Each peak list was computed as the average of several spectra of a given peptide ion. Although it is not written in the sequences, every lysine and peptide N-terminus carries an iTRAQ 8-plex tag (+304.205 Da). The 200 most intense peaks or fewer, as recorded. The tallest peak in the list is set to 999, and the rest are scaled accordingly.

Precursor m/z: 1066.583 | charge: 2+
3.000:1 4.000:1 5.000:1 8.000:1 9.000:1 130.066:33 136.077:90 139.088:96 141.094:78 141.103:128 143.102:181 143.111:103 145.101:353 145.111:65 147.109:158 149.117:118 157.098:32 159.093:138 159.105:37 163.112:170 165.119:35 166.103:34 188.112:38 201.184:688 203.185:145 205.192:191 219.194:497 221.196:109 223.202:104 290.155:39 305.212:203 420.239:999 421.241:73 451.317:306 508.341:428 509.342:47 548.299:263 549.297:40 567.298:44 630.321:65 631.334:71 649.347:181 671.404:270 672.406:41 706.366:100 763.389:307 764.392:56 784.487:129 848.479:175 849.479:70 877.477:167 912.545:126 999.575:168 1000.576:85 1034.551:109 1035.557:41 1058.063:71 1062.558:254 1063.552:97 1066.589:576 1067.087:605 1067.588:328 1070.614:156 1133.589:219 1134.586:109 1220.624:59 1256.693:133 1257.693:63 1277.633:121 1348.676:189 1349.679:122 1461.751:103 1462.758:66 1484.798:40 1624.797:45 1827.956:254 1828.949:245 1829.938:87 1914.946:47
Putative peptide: DQTGGLWASGALYGK
Est. probability: 99%
PTMs: only the fixed ones; Cleavages seen: 14 of 14; From protein: NAD(P)H dehydrogenase (quinone) (wrbA, P0A8G6); Residues: 92-106; Residues whose order the peaks leave open: none
Explained peaks: 136.077 imm Y; 159.093 imm W; 305.212 tag ion; 420.239 b1; 421.241 b1+i; 451.317 y1; 508.341 y2; 509.342 y2+i; 548.299 b2; 549.297 b2+i; 631.334 b3-H2O; 649.347 b3; 671.404 y3; 672.406 y3+i; 706.366 b4; 763.389 b5; 764.392 b5+i; 784.487 y4; 912.545 y6; 999.575 y7; 1000.576 y7+i; 1034.551 a7; 1035.557 a7+i; 1058.063 parent-NH3^2; 1062.558 b7; 1063.552 b7+i; 1066.589 parent^2; 1067.087 parent^2+i; 1067.588 parent^2+2i; 1070.614 y8; 1133.589 b8; 1134.586 b8+i; 1220.624 b9; 1256.693 y9; 1257.693 y9+i; 1277.633 b10; 1348.676 b11; 1349.679 b11+i; 1461.751 b12; 1462.758 b12+i

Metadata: This sample is of Escherichia coli origin. Fragment ions were generated by HCD.